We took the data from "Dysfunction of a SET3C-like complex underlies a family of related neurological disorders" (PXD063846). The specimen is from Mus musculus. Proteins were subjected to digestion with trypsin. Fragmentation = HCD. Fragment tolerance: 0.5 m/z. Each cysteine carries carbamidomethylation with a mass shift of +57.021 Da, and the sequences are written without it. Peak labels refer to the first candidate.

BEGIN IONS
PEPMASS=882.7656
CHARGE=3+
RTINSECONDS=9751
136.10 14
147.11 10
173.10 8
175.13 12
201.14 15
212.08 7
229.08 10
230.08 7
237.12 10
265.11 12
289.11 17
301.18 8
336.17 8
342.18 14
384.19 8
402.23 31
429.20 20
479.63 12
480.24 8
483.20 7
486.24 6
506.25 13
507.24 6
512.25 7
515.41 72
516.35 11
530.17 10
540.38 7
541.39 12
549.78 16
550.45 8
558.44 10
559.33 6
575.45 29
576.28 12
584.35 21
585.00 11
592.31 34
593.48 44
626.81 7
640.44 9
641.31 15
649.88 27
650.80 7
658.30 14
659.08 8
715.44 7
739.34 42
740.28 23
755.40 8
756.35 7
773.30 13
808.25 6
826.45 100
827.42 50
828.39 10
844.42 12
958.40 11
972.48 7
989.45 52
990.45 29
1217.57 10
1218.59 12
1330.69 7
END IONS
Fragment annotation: y1 +R (175.13) | y2 +N (289.11) | y4 +W[+3.9949]L (592.31) | y5 +F (739.34) | y6 +S (826.45) | y7 +Y (989.45) | y9 +DI (1217.57) | y10 +L (1330.69) | b2 +AT (173.10) | b4 +GA (301.18) | b6 +TQ (530.17) | b7 +Q (658.30) | b8 +D (773.30) | b9 +A (844.42) | b10 +N (958.40) | b11++ +A (515.41) | b15++ (715.44) | y6-H2O (808.25) | y7-NH3 (972.48) | b3-H2O (212.08) | b6-H2O (512.25) | b7-NH3 (641.31) | b8-H2O (755.40) | b12-H2O++ (549.78) | b13-H2O++ (593.48) | b14-H2O++ (649.88) | b5-H2O or y3-H2O (384.19) | y3 or b5 (402.23) | imm. Y (136.10) | y5 isotope (740.28) | y6 isotope (827.42) | y7 isotope (990.45)
Peptide matches:
  ATGATQQDANASSLLDIYSFW[+3.9949]LNR - 0.85
Mods: oxidation to kynurenine on W21 | Precursor mass error: +1.1 ppm | Cleavages seen: 16 of 23 | Protein: Nucleolar and coiled-body phosphoprotein 1 (Nolc1, E9Q5C9) | Species: Mus musculus | Order not fixed by the main ion series: A1-T2, G3-A4, T5-Q6, S12-L14, D16-I17, W21-L22